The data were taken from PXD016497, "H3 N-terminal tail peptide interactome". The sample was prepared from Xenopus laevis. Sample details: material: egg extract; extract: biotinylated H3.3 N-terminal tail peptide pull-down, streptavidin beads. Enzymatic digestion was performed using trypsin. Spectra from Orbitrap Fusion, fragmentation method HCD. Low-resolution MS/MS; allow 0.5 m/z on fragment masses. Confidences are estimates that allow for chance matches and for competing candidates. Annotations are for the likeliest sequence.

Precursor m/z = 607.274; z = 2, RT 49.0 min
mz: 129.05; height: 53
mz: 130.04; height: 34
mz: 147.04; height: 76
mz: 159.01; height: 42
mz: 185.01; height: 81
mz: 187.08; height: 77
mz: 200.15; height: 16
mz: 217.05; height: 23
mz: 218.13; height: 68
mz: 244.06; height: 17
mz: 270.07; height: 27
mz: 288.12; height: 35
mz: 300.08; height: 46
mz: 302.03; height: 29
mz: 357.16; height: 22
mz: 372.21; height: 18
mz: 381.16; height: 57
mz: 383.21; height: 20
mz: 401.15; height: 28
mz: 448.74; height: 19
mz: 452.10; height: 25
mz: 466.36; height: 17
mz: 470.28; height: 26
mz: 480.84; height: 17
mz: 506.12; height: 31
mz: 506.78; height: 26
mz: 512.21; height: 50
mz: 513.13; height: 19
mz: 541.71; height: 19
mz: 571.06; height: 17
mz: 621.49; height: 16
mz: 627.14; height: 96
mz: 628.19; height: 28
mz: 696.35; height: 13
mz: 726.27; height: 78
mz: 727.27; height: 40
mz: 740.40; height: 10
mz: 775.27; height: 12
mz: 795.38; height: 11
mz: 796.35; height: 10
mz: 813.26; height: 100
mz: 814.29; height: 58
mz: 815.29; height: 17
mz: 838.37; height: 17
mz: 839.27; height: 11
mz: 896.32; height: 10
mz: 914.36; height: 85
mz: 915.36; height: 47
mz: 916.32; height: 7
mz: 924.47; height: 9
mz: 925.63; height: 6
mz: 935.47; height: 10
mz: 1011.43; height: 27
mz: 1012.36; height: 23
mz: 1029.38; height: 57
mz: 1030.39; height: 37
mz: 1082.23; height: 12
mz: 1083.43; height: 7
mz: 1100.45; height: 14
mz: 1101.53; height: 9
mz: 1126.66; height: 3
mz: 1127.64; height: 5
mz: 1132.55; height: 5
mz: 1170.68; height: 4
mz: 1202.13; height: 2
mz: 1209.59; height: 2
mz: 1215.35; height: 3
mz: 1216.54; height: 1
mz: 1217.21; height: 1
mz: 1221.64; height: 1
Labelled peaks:
* 147.04 = y1
* 218.13 = y2
* 381.16 = y3
* 512.21 = y4
* 627.14 = y5
* 726.27 = y6
* 813.26 = y7
* 914.36 = y8
* 1029.38 = y9
* 1100.45 = y10
* 185.01 = b2
* 300.08 = b3
* 401.15 = b4
* 129.05 = y1-H2O
* 200.15 = y2-H2O
* 795.38 = y7-H2O
* 896.32 = y8-H2O
* 1011.43 = y9-H2O
* 541.71 = y10-H2O(2+)
* 383.21 = b4-H2O
* 513.13 = y4 13C
* 628.19 = y5 13C
* 727.27 = y6 13C
* 814.29 = y7 13C
* 915.36 = y8 13C
* 1030.39 = y9 13C
* 1101.53 = y10 13C
Interpretation: (ac)-AADTSVDMYAK
Reliability: secure, 99%
Could also be: -
Modifications: acetylation on the N-terminus | Chemical formula: C51H80N12O20S | Explained intensity: 64% | Cleavages seen: 10 of 10 | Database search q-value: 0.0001 | Stretches of unproven order: none